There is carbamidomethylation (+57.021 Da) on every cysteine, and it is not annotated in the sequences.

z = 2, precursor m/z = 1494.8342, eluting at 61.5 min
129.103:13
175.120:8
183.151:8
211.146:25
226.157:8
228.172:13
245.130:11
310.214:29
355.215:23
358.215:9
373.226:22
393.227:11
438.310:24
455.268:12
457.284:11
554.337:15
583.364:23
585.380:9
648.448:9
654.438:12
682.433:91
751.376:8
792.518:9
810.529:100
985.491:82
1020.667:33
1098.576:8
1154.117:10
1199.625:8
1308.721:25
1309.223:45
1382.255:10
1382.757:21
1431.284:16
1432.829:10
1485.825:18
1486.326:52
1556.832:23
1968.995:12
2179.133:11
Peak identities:
| m/z | ion |
|---|---|
| 810.529 | b7 |
| 682.433 | b6 |
| 985.491 | y8 |
| 1486.326 | p-NH3 2+ |
| 1309.223 | y23 2+ iso1 |
| 1020.667 | b9 |
| 310.214 | PLV internal |
| 1308.721 | y23 2+ |
| 211.146 | PL internal |
| 438.310 | PLVK internal |
| 355.215 | b3-H2O |
| 1556.832 | y13 |
| 583.364 | b5 |
| 373.226 | b3 |
| 1382.757 | y24 2+ iso1 |
| 1485.825 | p-H2O 2+ |
| 554.337 | PFPLV internal |
| 228.172 | VK internal |
| 1968.995 | y17 |
| 455.268 | PFPL internal |
| 654.438 | a6 |
| 2179.133 | y19 |
| 245.130 | PF internal |
| 457.284 | FPLV internal |
| 393.227 | y3 |
| 1432.829 | b13 |
| 1382.255 | y24 2+ |
| 1154.117 | y20 2+ |
| 358.215 | FPL internal |
| 648.448 | PLVKPL internal |
| 792.518 | b7-H2O |
| 226.157 | b2 |
| 1098.576 | y9 |
| 1199.625 | y10 |
| 751.376 | y6 |
| 183.151 | PL-CO internal |
| 175.120 | y1 |
Suggested sequence: KPFPLVKPLPGEEPLFTIPHTQEAFR [0.99]
PTMs: none | Formula: C143H218N34O36 | Intensity explained: 96% | Bond coverage: 13 of 25 | From protein: Tyrosine-protein kinase BAZ1B (BAZ1B, Q9UIG0) | Observed mass: 2987.654 Da | Order not fixed by the main ion series: K1-P2, P4-L5, P8-L9, P10-E13, P14-F16, P19-H20, T21-E23, A24-F25

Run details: Source organism: Homo sapiens. Sample details: strain: HEK293; material: cells; fraction: 04. For digestion, trypsin was used. Fragmentation technique: HCD.